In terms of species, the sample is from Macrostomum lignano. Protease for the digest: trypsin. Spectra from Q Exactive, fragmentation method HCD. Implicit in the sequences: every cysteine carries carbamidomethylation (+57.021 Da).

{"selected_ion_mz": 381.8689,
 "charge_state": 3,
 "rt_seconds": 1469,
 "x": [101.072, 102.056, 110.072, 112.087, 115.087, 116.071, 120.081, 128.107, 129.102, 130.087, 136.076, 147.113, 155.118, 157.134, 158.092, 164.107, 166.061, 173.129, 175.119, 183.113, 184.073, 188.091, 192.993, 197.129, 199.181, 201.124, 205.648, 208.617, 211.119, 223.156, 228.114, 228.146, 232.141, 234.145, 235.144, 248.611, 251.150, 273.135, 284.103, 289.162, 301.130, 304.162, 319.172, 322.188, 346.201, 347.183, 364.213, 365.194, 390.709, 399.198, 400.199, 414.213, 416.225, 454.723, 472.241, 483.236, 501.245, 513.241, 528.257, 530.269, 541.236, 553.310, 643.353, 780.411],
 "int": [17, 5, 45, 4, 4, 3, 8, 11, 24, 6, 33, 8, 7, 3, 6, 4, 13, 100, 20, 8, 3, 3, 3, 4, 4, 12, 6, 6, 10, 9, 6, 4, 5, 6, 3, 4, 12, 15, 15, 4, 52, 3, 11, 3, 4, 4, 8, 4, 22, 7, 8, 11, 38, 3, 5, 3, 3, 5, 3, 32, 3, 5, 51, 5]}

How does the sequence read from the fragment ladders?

The precursor ion at m/z 381.8689 carries charge 3+, so its neutral mass is 1142.585 Da.

For the y series, read from the C-terminus and start from water plus a proton (19.018):
y1 175.119: +156.101 = R
y2 232.141: +57.022 = G
y3 319.172: +87.031 = S
y4 416.225: +97.053 = P
y5 530.269: +114.044 = N
y6 643.353: +113.084 = L/I
y7 780.411: +137.058 = H
Taking the last y ion from MH+ leaves 363.18 = a gap, not read here

The b series is read from the N-terminus and starts from a proton (1.007):
b2 201.124: +200.117 = a gap that may be L/I + S, or T + V (this step gives no order)
b4 501.245: +300.121 = a gap that may be H + Y, or N + W (this step gives no order)

Between the cleavages of b 201.124 and y 780.411, by the precursor mass: 163.06 = Y

These steps get as far as {200.117}YHLNPSGR, leaving the gaps open. L = Leu or Ile.

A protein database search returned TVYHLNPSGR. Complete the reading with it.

- TV: calculated 200.116, observed 200.117
The peptide's calculated mass is 1142.583 Da.

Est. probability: 99%
Peaks accounted for: 110.072: immonium H, 112.087: immonium R-NH3, 136.076: immonium Y, 158.092: y1-NH3+, 173.129: a2+, 175.119: y1+, 183.113: b2-H2O+, 201.124: b2+, 208.617: y4++, 223.156: HL-CO internal, 232.141: y2+, 251.150: HL internal, 273.135: YH-CO internal, 301.130: YH internal, 319.172: y3+, 365.194: HLN internal, 390.709: y7++, 399.198: y4-NH3+, 400.199: VYH internal, 414.213: YHL internal, 416.225: y4+, 472.241: y8++, 483.236: b4-H2O+, 501.245: b4+, 513.241: y5-NH3+, 528.257: YHLN internal, 530.269: y5+, 643.353: y6+, 780.411: y7+